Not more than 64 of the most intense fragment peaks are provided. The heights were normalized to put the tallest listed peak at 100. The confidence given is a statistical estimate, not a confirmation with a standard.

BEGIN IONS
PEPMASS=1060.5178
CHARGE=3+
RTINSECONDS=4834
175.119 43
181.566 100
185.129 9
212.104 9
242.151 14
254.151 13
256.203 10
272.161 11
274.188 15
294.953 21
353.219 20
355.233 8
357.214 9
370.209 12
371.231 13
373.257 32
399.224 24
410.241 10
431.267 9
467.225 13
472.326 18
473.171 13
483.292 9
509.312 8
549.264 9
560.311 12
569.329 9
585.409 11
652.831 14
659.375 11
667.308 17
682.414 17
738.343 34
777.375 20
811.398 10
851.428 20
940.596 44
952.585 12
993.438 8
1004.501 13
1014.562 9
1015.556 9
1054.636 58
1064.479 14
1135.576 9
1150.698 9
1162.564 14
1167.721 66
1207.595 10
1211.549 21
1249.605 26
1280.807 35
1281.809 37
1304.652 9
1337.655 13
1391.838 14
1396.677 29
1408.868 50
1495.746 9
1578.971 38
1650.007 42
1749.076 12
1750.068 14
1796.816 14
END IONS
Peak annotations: 175.12: y1 +R | 549.26: y5 | 777.38: y7 +VE | 1004.50: y10 +GGI | 1162.56: y12 +TG | 1249.61: y13 +S | 1396.68: y14 +F | 1495.75: y15 +V | 431.27: b3 +IFK[+42.0106] | 560.31: b4 +E | 659.38: b5 +V | 1014.56: b8 +IQN | 993.44: y20-17^2
Putative IDs:
* IFK[+42.0106]EVIQNYGDDGYVFSTGGGIVESAESR (prob. 50%)
* [+42.0106]-IFKEVIQNYGDDGYVFSTGGGIVESAESR (prob. 40%)
Protein: Pentafunctional AROM polypeptide (ARO1, P08566) | Protein positions: 951-979

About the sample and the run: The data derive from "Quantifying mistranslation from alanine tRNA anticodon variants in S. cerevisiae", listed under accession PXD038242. Sample origin: Saccharomyces cerevisiae. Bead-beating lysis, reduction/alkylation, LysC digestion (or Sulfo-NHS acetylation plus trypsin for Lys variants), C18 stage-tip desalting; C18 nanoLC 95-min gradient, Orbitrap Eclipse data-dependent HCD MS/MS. Experimental condition: material: cells; medium: medium lacking leucine and uracil. For digestion, trypsin was used. Setup: Orbitrap Eclipse, HCD.